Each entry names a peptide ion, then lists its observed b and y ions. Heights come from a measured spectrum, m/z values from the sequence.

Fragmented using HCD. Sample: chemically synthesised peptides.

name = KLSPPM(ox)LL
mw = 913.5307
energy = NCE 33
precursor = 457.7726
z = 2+
132.102   310 <y1>
213.639   20 <b4²⁺>
242.186   220 <b2>
245.186   310 <y2>
262.166   620 <b5²⁺>
329.218   280 <b3>
335.683   220 <b6²⁺>
392.221   50 <y3>
426.271   1000 <b4>
489.274   100 <y4>
523.324   140 <b5>
586.327   240 <y5>
670.359   730 <b6>
783.443   190 <b7>

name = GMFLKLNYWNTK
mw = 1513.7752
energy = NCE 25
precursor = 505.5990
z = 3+
189.069   130 <b2>
248.160   20 <y2>
336.138   20 <b3>
362.203   30 <y3>
533.788   190 <y8²⁺>
548.283   50 <y4>
590.330   230 <y9²⁺>
663.864   1000 <y10²⁺>
711.346   30 <y5>
825.389   40 <y6>
938.473   60 <y7>
1066.568   30 <y8>

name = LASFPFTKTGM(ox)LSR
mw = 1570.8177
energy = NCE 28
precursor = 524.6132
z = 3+
185.128   220 <b2>
272.160   80 <b3>
455.245   40 <y8²⁺>
528.779   60 <y9²⁺>
577.305   1000 <y10²⁺>
579.292   30 <y5>
650.840   120 <y11²⁺>
663.350   20 <b6>
680.340   70 <y6>
694.356   570 <y12²⁺>
729.874   270 <y13²⁺>
808.435   30 <y7>
909.482   40 <y8>
1056.551   20 <y9>
1153.603   30 <y10>

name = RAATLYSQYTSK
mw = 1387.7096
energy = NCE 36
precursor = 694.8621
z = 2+
147.113   360 <y1>
228.146   20 <b2>
234.145   640 <y2>
299.183   40 <b3>
335.193   420 <y3>
338.692   120 <b6²⁺>
382.208   110 <b7²⁺>
400.230   80 <b4>
446.238   20 <b8²⁺>
498.256   170 <y4>
513.314   590 <b5>
527.769   40 <b9²⁺>
578.293   50 <b10²⁺>
626.314   30 <y5>
676.378   580 <b6>
713.346   70 <y6>
763.410   350 <b7>
876.410   50 <y7>
891.468   1000 <b8>
989.494   20 <y8>
1054.532   240 <b9>
1155.579   140 <b10>
1242.611   90 <b11>

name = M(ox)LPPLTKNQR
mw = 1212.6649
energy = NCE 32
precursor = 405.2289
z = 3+
175.119   400 <y1>
261.127   50 <b2>
273.161   50 <y4²⁺>
303.178   90 <y2>
323.685   80 <y5²⁺>
380.227   100 <y6²⁺>
417.220   450 <y3>
428.754   940 <y7²⁺>
455.232   20 <b4>
477.280   1000 <y8²⁺>
545.315   260 <y4>
646.363   590 <y5>
759.447   250 <y6>
856.500   570 <y7>

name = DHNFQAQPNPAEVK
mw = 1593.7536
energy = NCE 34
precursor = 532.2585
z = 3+
147.113   460 <y1>
246.181   200 <y2>
253.093   420 <b2>
257.606   20 <b4²⁺>
272.160   90 <y5²⁺>
321.635   420 <b5²⁺>
329.182   20 <y6²⁺>
357.154   230 <b6²⁺>
367.136   400 <b3>
375.224   80 <y3>
377.708   250 <y7²⁺>
446.261   60 <y4>
514.204   460 <b4>
543.314   1000 <y5>
642.263   580 <b5>
657.357   140 <y6>
713.300   360 <b6>
754.409   930 <y7>
841.359   90 <b7>
953.505   20 <y9>

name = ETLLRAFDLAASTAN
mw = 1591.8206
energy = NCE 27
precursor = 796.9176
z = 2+
133.061   340 <y1>
204.098   560 <y2>
231.098   30 <b2>
305.146   210 <y3>
344.182   40 <b3>
392.178   290 <y4>
463.215   170 <y5>
473.753   50 <b8²⁺>
530.295   310 <b9²⁺>
534.252   120 <y6>
565.814   1000 <b10²⁺>
601.332   880 <b11²⁺>
613.367   90 <b5>
644.848   90 <b12²⁺>
647.336   30 <y7>
684.404   100 <b6>
695.372   20 <b13²⁺>
730.891   30 <b14²⁺>
831.472   210 <b7>
946.499   320 <b8>
1059.583   400 <b9>
1130.620   710 <b10>
1136.569   40 <y11>
1201.658   790 <b11>
1249.654   20 <y12>
1288.690   340 <b12>
1362.738   20 <y13>
1389.737   220 <b13>
1460.774   60 <b14>

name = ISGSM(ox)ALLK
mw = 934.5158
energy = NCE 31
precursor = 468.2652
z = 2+
147.113   60 <y1>
201.123   190 <b2>
260.197   90 <y2>
339.696   10 <y6²⁺>
373.281   70 <y3>
411.723   30 <y8²⁺>
444.318   60 <y4>
563.249   120 <b6>
591.353   50 <y5>
676.333   50 <b7>
678.385   60 <y6>
735.407   450 <y7>
822.439   1000 <y8>

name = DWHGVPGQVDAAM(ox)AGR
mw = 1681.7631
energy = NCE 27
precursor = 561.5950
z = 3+
175.119   20 <y1>
225.610   30 <y4²⁺>
232.140   50 <y2>
261.129   80 <y5²⁺>
296.647   70 <y6²⁺>
303.178   130 <y3>
346.661   40 <b6²⁺>
354.161   70 <y7²⁺>
375.172   40 <b7²⁺>
403.695   80 <y8²⁺>
439.201   400 <b8²⁺>
450.213   250 <y4>
488.735   120 <b9²⁺>
496.194   140 <b4>
521.250   430 <y5>
544.761   140 <y11²⁺>
546.249   100 <b10²⁺>
581.767   70 <b11²⁺>
592.287   450 <y6>
594.296   20 <y12²⁺>
595.262   870 <b5>
617.286   30 <b12²⁺>
692.315   30 <b6>
707.314   1000 <y7>
749.337   150 <b7>
806.383   310 <y8>
877.395   630 <b8>
976.464   60 <b9>
991.463   10 <y10>
1091.490   40 <b10>
1162.528   20 <b11>

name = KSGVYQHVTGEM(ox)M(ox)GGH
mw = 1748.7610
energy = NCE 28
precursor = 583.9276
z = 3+
156.077   423 <y1>
213.098   38 <y2>
216.134   77 <b2>
270.120   77 <y3>
372.224   58 <b4>
375.631   19 <y7²⁺>
400.706   1000 <b7²⁺>
417.155   58 <y4>
426.155   135 <y8²⁺>
450.240   711 <b8²⁺>
475.689   77 <y9²⁺>
500.764   269 <b9²⁺>
529.275   38 <b10²⁺>
535.287   38 <b5>
544.218   135 <y10²⁺>
564.190   77 <y5>
593.796   77 <b11²⁺>
608.248   38 <y11²⁺>
663.346   231 <b6>
667.314   38 <b12²⁺>
689.779   154 <y12²⁺>
693.233   38 <y6>
739.314   38 <y13²⁺>
750.255   289 <y7>
767.824   346 <y14²⁺>
797.853   212 <b15²⁺>
800.405   385 <b7>
811.340   885 <y15²⁺>
851.302   846 <y8>
899.473   38 <b8>
950.371   154 <y9>
1087.430   38 <y10>

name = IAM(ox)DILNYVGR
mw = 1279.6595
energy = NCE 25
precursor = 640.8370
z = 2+
175.119   30 <y1>
185.128   180 <b2>
232.140   330 <y2>
331.209   170 <y3>
332.164   140 <b3>
447.191   350 <b4>
494.272   210 <y4>
548.776   560 <y9²⁺>
560.275   290 <b5>
584.295   320 <y10²⁺>
608.315   550 <y5>
673.359   90 <b6>
721.399   1000 <y6>
787.402   30 <b7>
834.483   200 <y7>
949.510   480 <y8>
1049.534   30 <b9>
1096.546   220 <y9>
1167.583   110 <y10>

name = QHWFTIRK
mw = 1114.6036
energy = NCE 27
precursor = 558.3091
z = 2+
147.113   53 <y1>
266.125   184 <b2>
303.214   53 <y2>
416.298   105 <y3>
425.750   26 <y6²⁺>
452.204   79 <b3>
485.256   342 <b7²⁺>
494.280   237 <y7²⁺>
517.346   211 <y4>
664.414   447 <y5>
850.493   1000 <y6>